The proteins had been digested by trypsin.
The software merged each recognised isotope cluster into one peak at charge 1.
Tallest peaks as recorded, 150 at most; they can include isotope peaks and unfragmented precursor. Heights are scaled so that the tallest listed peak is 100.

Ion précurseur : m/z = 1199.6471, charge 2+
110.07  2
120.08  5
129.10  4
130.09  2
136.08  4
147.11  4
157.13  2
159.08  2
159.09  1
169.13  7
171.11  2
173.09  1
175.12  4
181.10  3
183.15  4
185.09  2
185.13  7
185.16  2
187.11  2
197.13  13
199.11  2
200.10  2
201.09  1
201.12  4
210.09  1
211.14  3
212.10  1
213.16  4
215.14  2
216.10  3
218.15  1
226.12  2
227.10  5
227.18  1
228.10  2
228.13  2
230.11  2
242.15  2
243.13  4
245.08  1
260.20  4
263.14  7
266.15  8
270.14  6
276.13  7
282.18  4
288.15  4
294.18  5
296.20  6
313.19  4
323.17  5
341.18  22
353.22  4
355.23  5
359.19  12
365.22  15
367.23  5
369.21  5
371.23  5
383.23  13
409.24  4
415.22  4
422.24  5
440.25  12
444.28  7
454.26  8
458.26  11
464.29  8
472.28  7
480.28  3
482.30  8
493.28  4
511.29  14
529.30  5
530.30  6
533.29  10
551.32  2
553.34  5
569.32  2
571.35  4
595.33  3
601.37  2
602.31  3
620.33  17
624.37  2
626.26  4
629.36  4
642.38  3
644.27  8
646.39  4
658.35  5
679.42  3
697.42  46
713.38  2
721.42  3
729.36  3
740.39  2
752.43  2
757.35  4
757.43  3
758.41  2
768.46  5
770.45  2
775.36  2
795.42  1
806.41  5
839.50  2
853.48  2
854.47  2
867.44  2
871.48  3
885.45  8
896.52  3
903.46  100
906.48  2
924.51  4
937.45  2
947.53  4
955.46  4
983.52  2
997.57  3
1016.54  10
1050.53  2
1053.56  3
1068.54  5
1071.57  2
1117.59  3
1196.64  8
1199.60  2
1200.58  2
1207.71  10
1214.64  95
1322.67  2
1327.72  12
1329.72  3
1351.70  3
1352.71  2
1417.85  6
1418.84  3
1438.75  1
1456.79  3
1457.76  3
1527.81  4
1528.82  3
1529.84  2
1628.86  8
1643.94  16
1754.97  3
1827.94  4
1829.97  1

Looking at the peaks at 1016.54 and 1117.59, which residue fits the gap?
They sit 101.05 apart, and that matches threonine (T) (residue mass 101.05).

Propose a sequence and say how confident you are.
IASSIVAQTAEIPTLPWSGSELK
Estimated confidence: very high

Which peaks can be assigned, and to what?
y8 at 903.46 | y11 at 1214.64 | b4-18 at 341.18 | y6 at 620.33 | internal-TL-18 at 197.13 | b4 at 359.19 | y12 at 1327.72 | y4-18 at 458.26 | y5 at 533.29 | y9 at 1016.54 | y8-18 at 885.45 | y15 at 1628.86 | y11-18 at 1196.64 | internal-PWSGSE at 644.27 | b2 at 185.13 | b5 at 472.28 | a5 at 444.28 | internal-SSI-18 at 270.14 | y7 at 806.41 | b6-18 at 553.34 | y3-18 at 371.23 | y2 at 260.20 | b6 at 571.35 | y1 at 147.11 | y14 at 1527.81 | b10-18 at 924.51 | internal-IP-28 at 183.15 | y1-18 at 129.10 | internal-TAEI at 415.22 | y17 at 1827.94 | internal-PTLP at 409.24 | internal-IV at 213.16 | internal-SSI at 288.15 | internal-EI at 243.13 | internal-SI at 201.12 | y14 isotope at 1528.82 | b7 at 642.38 | b11-18 at 1053.56 | y10 at 1117.59 | internal-IP at 211.14 | internal-PTLPW at 595.33 | b9 at 871.48 | internal-PT-18 at 181.10 | y6-18 at 602.31 | internal-PT at 199.11 | y1-17 at 130.09 | internal-AQ at 200.10 | internal-TL at 215.14 | internal-VA at 171.11 | b7-18 at 624.37 | b9-18 at 853.48 | internal-IV-28 at 185.16 | b8-18 at 752.43 | a2 at 157.13 | b11 at 1071.57 | internal-QT at 230.11 | internal-AS at 159.08 | b8 at 770.45 | y13-18 at 1438.75 | internal-QT-18 at 212.10 | internal-AE at 201.09 | internal-TA at 173.09 | imm W at 159.09

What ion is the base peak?
For m/z 903.46, the assignment is y8: the last 8 residues (PWSGSELK), charge 1+.